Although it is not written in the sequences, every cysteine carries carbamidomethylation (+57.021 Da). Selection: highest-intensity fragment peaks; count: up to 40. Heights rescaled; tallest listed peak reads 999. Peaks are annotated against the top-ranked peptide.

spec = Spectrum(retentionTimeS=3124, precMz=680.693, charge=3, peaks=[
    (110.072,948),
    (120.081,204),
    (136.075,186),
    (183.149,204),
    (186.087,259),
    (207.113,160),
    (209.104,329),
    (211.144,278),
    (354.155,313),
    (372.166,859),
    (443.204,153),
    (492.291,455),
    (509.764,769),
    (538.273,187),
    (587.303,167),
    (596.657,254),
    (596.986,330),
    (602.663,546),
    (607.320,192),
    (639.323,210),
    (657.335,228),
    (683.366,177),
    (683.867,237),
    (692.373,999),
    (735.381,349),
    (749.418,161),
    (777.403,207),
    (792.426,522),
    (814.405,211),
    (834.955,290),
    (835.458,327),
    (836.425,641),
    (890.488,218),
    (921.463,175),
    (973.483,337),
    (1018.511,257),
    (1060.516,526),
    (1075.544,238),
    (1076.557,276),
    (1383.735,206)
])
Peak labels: 110.072 H immonium, 120.081 F immonium, 136.075 Y immonium, 183.149 int(LP-28), 207.113 a(2), 209.104 int(HA), 211.144 int(LP), 354.155 b(3)-18, 372.166 b(3), 443.204 b(4), 492.291 y(4), 587.303 y(10)^2, 602.663 y(16)^3, 607.320 y(5), 639.323 b(6)-18, 657.335 b(6), 683.366 y(12)-18^2, 683.867 y(12)-18^2 13C, 692.373 y(12)^2, 735.381 y(6), 834.955 y(15)^2, 835.458 y(15)^2 13C, 836.425 y(7), 973.483 y(8), 1060.516 y(9), 1383.735 y(12)
Candidate peptides:
  AYHATLPLLSHTQDFLGR (prob. 0.99)
Formula: C93H142N26O26 | Bond coverage: 11 of 17 | Source protein: Killer cell lectin-like receptor subfamily G member 2 (KLRG2, A4D1S0) | Protein's organism: Homo sapiens | Observed mass: 2039.057 Da

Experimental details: Material from Homo sapiens was analysed. How were the ions fragmented? By HCD.